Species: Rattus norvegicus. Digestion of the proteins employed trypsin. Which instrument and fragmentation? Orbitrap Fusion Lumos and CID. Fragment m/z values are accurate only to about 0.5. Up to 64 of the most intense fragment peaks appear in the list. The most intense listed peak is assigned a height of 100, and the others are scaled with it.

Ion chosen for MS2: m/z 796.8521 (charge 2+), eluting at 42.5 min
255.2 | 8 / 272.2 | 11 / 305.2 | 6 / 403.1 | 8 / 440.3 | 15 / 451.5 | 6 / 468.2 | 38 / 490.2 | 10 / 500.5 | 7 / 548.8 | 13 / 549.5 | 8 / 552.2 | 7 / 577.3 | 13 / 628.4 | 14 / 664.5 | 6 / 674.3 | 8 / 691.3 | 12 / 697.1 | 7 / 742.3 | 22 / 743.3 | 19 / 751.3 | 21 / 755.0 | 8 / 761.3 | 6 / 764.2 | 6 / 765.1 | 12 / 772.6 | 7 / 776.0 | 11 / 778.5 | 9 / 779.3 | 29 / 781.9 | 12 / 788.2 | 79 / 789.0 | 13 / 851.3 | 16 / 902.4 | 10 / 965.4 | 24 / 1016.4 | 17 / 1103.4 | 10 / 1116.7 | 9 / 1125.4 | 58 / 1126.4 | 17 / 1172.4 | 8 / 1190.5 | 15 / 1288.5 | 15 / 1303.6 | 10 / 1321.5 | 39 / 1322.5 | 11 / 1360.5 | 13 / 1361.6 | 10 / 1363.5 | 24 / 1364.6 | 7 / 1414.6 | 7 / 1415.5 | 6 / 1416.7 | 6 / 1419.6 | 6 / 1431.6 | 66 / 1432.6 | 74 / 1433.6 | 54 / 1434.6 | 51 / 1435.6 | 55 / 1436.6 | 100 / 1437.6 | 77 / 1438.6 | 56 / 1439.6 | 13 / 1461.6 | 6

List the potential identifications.
[TMTpro]-YC[Carbamidomethyl]NC[Carbamidomethyl]NSSMPR (99%)

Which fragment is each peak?
y(2)-NH3	255.2
y(2)	272.2
y(3)	403.1
a(1)	440.3
b(1)	468.2
y(4)	490.2
y(5)	577.3
b(2)	628.4
y(6)-NH3	674.3
y(6)	691.3
b(3)	742.3
p-H2O^2	788.2
y(7)	851.3
b(4)	902.4
y(8)	965.4
b(5)	1016.4
b(6)	1103.4
y(9)	1125.4
y(9) iso1	1126.4
b(7)-H2O	1172.4
b(7)	1190.5
b(8)-H2O	1303.6
b(8)	1321.5
b(8) iso1	1322.5

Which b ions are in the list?
b1, b2, b3, b4, b5, b6, b7 and b8.

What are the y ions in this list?
y2, y3, y4, y5, y6, y7, y8 and y9.